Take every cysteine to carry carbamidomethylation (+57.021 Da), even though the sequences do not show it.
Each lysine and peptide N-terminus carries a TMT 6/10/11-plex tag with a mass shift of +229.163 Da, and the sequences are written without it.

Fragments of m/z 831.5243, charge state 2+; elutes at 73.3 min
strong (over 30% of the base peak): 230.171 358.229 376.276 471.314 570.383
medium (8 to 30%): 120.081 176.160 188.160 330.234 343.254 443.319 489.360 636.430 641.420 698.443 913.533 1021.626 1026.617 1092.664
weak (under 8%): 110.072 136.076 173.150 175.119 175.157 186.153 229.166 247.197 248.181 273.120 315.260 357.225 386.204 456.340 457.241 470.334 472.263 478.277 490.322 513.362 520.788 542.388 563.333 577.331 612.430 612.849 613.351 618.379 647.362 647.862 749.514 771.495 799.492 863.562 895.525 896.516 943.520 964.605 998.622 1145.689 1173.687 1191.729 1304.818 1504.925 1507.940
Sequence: QIVAGTNLFIK
Estimated confidence: 99%
Elemental formula: C72[13C]8H134N16[15N]2O19
Calculated monoisotopic mass: 1661.0282 Da
Precursor mass error: +3.5 ppm
Intensity explained: 79%
Cleavages seen: 10 of 10
Species: Mus musculus
Neutral mass: 1661.034 Da
Stretches of unproven order: none
Assignments:
120.08 imm F
230.17 tag ion
273.12 int GTN
330.23 a1
358.23 b1
376.28 y1
386.20 int GTNL
443.32 a2
471.31 b2
489.36 y2
542.39 a3
570.38 b3
636.43 y3
641.42 b4
698.44 b5
749.51 y4
771.50 a6
799.49 b6
863.56 y5
895.53 b7-H2O
913.53 b7
964.61 y6
998.62 a8
1021.63 y7
1026.62 b8
1092.66 y8
1145.69 a9
1173.69 b9
1191.73 y9
1304.82 y10

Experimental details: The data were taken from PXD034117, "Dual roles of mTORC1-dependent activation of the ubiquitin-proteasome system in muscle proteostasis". The sample was prepared from Mus musculus. Sample details: material: skeletal muscle. Digestion enzyme: trypsin. Source instrument: Q Exactive HF.